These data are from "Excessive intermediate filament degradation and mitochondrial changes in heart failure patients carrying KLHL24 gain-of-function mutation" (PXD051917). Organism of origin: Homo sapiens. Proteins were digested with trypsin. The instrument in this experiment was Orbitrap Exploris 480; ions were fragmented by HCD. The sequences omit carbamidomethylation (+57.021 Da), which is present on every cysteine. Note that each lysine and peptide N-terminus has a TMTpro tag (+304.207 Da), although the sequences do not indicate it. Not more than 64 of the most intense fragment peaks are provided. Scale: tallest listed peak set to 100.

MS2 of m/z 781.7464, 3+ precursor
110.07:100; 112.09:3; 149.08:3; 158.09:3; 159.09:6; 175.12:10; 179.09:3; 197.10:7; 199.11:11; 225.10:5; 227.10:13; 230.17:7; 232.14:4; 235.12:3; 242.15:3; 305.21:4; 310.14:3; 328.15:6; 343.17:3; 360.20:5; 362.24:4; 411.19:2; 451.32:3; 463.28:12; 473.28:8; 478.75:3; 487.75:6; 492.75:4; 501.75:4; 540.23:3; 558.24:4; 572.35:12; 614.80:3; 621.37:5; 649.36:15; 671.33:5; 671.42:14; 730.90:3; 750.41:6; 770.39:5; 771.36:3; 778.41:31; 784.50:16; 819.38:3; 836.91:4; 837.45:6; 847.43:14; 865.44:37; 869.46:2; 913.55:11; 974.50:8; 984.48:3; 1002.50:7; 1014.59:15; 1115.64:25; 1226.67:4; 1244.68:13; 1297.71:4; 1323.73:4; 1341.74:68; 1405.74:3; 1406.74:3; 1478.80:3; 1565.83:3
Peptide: GTWESHPETTELVVLQGR (prob. 99%)
Elemental formula: C97[13C]7H164N26[15N]2O33; Calculated monoisotopic mass: 2342.2191 Da; Precursor mass error: -0.7 ppm; Cleavages seen: 17 of 17
Explained peaks: y1 +R = 175.12, y2 +G = 232.14, y3 +Q = 360.20, y4 +L = 473.28, y5 +V = 572.35, y6 +V = 671.42, y7 +L = 784.50, y8 +E = 913.55, y9 +T = 1014.59, y10 +T = 1115.64, y11 +E = 1244.68, y12 +P = 1341.74, y13 +H = 1478.80, y14 +S = 1565.83, b1 +G = 362.24, b2 +T = 463.28, b3 +W = 649.36, b4 +E = 778.41, b5 +S = 865.44, b6 +H = 1002.50, b6++ = 501.75, b8++ +PE = 614.80, b12++ = 836.91, y1-NH3 = 158.09, y3-NH3 = 343.17, y11-H2O = 1226.67, y12-H2O = 1323.73, y13-H2O++ = 730.90, b5-H2O = 847.43, b6-H2O = 984.48, b6-H2O++ = 492.75, a3 = 621.37, a4 = 750.41, a6 = 974.50, internal-SH-CO = 197.10, internal-PE-CO = 199.11, internal-SH = 225.10, internal-PE = 227.10, internal-HP = 235.12, internal-LQ = 242.15, internal-PET-H2O = 310.14, internal-PET = 328.15, internal-PETTE = 558.24, internal-PETTEL = 671.33, Imm-H = 110.07, Imm-R-NH3 = 112.09, Imm-W = 159.09, cleaved tag = 305.21